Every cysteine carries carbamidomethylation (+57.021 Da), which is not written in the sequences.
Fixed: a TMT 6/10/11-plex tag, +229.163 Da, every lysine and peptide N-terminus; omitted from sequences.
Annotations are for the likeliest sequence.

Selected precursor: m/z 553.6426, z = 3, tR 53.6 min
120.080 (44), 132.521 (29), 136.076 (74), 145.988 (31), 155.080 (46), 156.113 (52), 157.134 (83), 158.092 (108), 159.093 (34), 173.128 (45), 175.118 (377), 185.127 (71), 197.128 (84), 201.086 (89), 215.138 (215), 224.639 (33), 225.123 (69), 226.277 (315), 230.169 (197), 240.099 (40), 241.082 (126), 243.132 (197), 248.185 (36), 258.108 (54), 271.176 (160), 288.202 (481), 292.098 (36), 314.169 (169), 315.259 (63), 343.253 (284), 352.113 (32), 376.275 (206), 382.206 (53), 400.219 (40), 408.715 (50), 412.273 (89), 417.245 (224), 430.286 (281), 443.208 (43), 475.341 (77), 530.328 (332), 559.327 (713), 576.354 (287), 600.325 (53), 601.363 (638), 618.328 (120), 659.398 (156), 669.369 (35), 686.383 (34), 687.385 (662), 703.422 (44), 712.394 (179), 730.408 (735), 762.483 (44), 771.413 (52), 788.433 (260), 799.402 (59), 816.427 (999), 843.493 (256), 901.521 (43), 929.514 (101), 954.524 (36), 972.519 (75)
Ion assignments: b5 = 816.427, y6 = 730.408, b3 = 559.327, b4 = 687.385, y5 = 601.363, y2 = 288.202, y1 = 175.118, y4 = 530.328, b1 = 343.253, b2 = 430.286, a5 = 788.433, y7 = 843.493, y3 = 417.245, internal-EL-CO = 215.138, internal-EL = 243.132, intact tag = 230.169, y6-H2O = 712.394, internal-LEA = 314.169, y2-NH3 = 271.176, y1-NH3 = 158.092, b6 = 929.514, internal-EA = 201.086, b2-H2O = 412.273, internal-AL-CO = 157.134, internal-AL = 185.127, internal-EL-H2O = 225.123, a1 = 315.259, b5-NH3 = 799.402, internal-EQ = 258.108, a6 = 901.521, internal-EQ-H2O = 240.099, y3-NH3 = 400.219, y8-H2O = 954.524, b4-H2O = 669.369
Top candidate: LSEQELEALELR
Match probability: 0.99
Monoisotopic mass: 1657.9090 Da; Explained intensity: 78%; Bond coverage: 11 of 11; Protein match: RNA-binding protein 5 (RBM5, P52756); Taxon: Homo sapiens; Neutral mass: 1657.906 Da; Order not fixed by the main ion series: none

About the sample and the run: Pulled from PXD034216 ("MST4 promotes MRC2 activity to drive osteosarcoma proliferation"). Sample from Homo sapiens. The study examines how the kinase MST4 drives osteosarcoma cell proliferation. SaOS-2 osteosarcoma cells overexpressing MST4 were compared with empty-vector control cells (three dish replicates each) by TMT-labelled quantitative proteomics, with follow-up PRM validation and siRNA knockdown of candidate proteins. The sample: strain: SaOS-2; material: osteosarcoma cells; tmt mix: MST4 overexpression and empty vector control, three replicates each. The proteins were cleaved with trypsin. The spectra come from Orbitrap Fusion, and fragmentation was by HCD.